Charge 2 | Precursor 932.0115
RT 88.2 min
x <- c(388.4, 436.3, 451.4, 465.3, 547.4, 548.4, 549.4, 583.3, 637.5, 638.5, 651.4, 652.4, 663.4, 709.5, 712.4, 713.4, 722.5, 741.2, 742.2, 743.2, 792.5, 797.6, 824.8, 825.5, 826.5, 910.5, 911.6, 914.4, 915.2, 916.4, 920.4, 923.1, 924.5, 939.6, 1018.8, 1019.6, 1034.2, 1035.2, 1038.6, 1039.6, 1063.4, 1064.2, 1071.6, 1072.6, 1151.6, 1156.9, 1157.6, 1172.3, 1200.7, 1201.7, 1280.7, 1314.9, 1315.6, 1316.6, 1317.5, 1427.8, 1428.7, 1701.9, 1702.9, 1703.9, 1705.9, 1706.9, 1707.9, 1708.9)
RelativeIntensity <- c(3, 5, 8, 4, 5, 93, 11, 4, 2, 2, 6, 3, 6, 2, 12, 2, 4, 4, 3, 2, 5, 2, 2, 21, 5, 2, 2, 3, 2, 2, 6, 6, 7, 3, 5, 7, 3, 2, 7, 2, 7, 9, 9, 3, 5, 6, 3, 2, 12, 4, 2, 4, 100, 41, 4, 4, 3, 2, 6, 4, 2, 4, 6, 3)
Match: (+304.21)-MFEIVFEDPK(+304.21) 0.99
Modified residues: a TMTpro tag on the N-terminus and a TMTpro tag on K10; Calculated monoisotopic mass: 1862.0145 Da; Mass error: -3.2 ppm; Explained intensity: 73%; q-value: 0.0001; Source protein: Bifunctional glutamate/proline--tRNA ligase (EPRS1, P07814); Precursor neutral mass: 1862.008 Da; Residues whose order the peaks leave open: none
Assigned peaks:
| m/z | ion |
|---|---|
| 436.3 | b1 |
| 451.4 | y1 |
| 548.4 | y2 |
| 549.4 | y2+i |
| 583.3 | b2 |
| 663.4 | y3 |
| 712.4 | b3 |
| 713.4 | b3+i |
| 792.5 | y4 |
| 797.6 | a4 |
| 825.5 | b4 |
| 826.5 | b4+i |
| 923.1 | prec-H2O(2+) |
| 924.5 | b5 |
| 939.6 | y5 |
| 1038.6 | y6 |
| 1039.6 | y6+i |
| 1071.6 | b6 |
| 1072.6 | b6+i |
| 1151.6 | y7 |
| 1200.7 | b7 |
| 1201.7 | b7+i |
| 1280.7 | y8 |
| 1315.6 | b8 |
| 1316.6 | b8+i |
| 1427.8 | y9 |
| 1428.7 | y9+i |

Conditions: Sampled organism(s): Homo sapiens. Sample conditions: strain: HEK293T; material: cultured cells; extract: AHA-labelled newly synthesized proteins, streptavidin enrichment. The proteins underwent trypsin digestion. Note that the data were acquired on Orbitrap Fusion Lumos with CID fragmentation. MS2 resolution: low (0.5 m/z tolerance).